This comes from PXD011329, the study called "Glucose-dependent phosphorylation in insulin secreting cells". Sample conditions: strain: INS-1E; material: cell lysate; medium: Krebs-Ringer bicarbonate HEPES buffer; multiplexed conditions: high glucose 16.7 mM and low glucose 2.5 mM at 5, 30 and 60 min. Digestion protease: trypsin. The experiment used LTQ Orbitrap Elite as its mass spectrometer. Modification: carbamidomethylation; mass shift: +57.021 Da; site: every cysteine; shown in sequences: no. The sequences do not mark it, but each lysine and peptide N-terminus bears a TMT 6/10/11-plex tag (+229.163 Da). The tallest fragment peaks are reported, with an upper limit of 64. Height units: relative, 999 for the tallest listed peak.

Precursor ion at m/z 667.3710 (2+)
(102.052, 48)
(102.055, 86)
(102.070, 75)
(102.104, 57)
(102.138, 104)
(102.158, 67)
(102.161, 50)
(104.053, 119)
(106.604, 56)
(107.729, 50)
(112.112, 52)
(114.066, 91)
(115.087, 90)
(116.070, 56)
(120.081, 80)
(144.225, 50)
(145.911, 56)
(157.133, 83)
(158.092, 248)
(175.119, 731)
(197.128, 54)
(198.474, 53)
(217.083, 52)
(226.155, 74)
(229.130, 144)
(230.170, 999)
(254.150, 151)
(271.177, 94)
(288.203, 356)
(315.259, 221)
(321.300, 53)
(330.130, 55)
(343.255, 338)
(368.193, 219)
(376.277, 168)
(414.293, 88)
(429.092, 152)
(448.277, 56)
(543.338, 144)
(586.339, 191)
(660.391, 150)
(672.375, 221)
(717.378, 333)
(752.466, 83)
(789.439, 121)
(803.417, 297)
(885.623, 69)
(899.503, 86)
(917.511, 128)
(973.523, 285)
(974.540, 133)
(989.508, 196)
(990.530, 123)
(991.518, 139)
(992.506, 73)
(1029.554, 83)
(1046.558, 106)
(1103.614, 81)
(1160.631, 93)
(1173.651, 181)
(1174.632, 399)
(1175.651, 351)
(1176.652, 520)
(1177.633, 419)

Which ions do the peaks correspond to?
175.119	y(1)
288.203	y(2)
343.255	b(1)
586.339	b(3)
717.378	b(4)
158.092	y(1)-NH3
271.177	y(2)-NH3
315.259	a(1)
102.055	immonium E
104.053	immonium M
230.170	whole tag

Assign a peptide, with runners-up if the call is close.
LENMLSELR
Reliability: 99%

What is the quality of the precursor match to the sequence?
That is an error of 0.0 ppm, since the calculated m/z is 667.3710.

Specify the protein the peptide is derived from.
Dystonin (Dst, A0A8I5ZQD4), residues 6877 to 6885 (shared; other genes: 1).

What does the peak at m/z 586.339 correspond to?
That peak, m/z 586.339, is b(3): the first 3 residues (LEN), charge 1+.

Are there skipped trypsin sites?
The peptide contains none.